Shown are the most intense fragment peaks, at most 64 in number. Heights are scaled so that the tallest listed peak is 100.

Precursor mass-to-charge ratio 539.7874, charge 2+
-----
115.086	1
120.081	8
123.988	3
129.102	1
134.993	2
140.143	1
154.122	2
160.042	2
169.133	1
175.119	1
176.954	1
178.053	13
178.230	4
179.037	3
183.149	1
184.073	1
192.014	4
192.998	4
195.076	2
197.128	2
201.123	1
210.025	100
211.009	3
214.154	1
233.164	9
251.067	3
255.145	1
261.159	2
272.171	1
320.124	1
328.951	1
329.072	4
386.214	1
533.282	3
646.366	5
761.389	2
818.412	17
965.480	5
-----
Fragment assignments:
175.119  y1+ +R
272.171  y2+ +P
386.214  y3+ +N
533.282  y4+ +F
646.366  y5+ +L
761.389  y6+ +D
818.412  y7+ +G
965.480  y8+ +F
261.159  b2+ +LF
255.145  y2-NH3+
233.164  a2+
320.124  internal-FGD
120.081  imm F
First choice: LFGDLFNPR, 0.99
Modified residues: none
Elemental formula: C51H75N13O13
Monoisotopic mass: 1077.5607 Da
Share of listed intensity explained: 26%
Cleavages seen: 8 of 8

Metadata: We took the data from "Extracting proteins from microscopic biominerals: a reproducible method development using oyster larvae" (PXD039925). In terms of species, the sample is from Magallana hongkongensis. Sample details: material: larval shell; time: larva. enzyme=trypsin. The measurements used Orbitrap Fusion Lumos as the mass spectrometer and HCD for fragmentation.